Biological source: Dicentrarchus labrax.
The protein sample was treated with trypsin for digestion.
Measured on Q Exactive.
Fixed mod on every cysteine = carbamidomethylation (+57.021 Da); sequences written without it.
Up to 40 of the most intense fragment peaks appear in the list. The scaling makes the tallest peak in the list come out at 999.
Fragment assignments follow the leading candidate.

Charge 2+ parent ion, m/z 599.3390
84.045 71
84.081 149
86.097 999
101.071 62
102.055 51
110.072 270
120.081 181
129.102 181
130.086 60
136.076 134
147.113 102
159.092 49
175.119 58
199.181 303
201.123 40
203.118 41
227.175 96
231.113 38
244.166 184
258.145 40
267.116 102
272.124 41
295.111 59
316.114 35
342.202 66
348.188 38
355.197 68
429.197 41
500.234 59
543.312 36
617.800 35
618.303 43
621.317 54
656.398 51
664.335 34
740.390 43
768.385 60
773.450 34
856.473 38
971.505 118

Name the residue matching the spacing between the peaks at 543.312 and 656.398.
Between the peaks lies a gap of 113.086, matching leucine or isoleucine (L/I), for which the residue mass is 113.084.

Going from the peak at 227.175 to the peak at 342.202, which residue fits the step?
Observed difference: 115.027. Matching residue: aspartate (D). Residue mass: 115.027.

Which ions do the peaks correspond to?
{"y(1) +K": 147.113, "y(2) +P": 244.166, "y(5) +AVE": 543.312, "y(6) +L": 656.398, "y(8) +AE": 856.473, "y(9) +D": 971.505, "b(2) +IL": 227.175, "b(3) +D": 342.202, "y(1)-H2O": 129.102, "y(1)-NH3": 130.086, "y(3)-H2O": 355.197, "a(2)": 199.181, "internal-DAE": 316.114, "internal-LDAE": 429.197, "Imm-E-H2O": 84.045, "Imm-K-NH3": 84.081, "Imm-L/I": 86.097, "Imm-E": 102.055}

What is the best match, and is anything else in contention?
ILDAELAVEPK [99%]

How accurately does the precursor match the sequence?
Calc. m/z 599.3399, error -1.5 ppm.

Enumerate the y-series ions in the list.
y1, y2, y5, y6, y8 and y9.